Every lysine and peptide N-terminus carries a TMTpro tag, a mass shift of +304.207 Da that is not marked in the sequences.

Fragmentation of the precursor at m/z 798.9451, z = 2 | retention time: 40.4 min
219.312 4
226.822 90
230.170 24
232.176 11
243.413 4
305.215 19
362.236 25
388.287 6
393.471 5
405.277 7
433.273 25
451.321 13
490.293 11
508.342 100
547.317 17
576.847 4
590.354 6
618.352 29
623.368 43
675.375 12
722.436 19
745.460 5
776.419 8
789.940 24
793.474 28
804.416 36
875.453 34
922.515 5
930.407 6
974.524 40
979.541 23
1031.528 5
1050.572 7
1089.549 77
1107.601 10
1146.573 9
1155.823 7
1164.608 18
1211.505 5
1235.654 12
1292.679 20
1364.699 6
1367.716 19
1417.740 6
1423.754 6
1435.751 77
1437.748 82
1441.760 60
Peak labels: 451.32 is y1 +K | 508.34 is y2 +G | 623.37 is y3 +D | 722.44 is y4 +V | 793.47 is y5 +A | 922.52 is y6 +E | 979.54 is y7 +G | 1050.57 is y8 +A | 1107.60 is y9 +G | 1164.61 is y10 +G | 1235.65 is y11 +A | 362.24 is b1 +G | 433.27 is b2 +A | 490.29 is b3 +G | 547.32 is b4 +G | 618.35 is b5 +A | 675.38 is b6 +G | 804.42 is b7 +E | 875.45 is b8 +A | 974.52 is b9 +V | 1089.55 is b10 +D | 1146.57 is b11 +G | 405.28 is a2 | 776.42 is a7 | 789.94 is p-H2O 2+ | 305.22 is whole tag
Peptide matches:
#1 GAGGAGEAVDGK: firm, 99%
Mods: only the fixed ones
Molecular formula: C55[13C]14H115N15[15N]4O23
Theoretical neutral mass: 1595.8764 Da
Error: -0.5 ppm
Intensity explained: 59%
Cleavages seen: 11 of 11
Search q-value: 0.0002

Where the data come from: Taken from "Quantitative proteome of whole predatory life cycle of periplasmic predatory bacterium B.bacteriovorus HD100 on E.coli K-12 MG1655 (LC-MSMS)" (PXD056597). In terms of species, the sample is from Bdellovibrio bacteriovorus HD100. Sample details: strain: HD100 and K-12 MG1655; material: cell pellet; genotype: wild type; medium: Ca/HEPES buffer. The protein sample was treated with trypsin for digestion. The instrument was Orbitrap Fusion Lumos.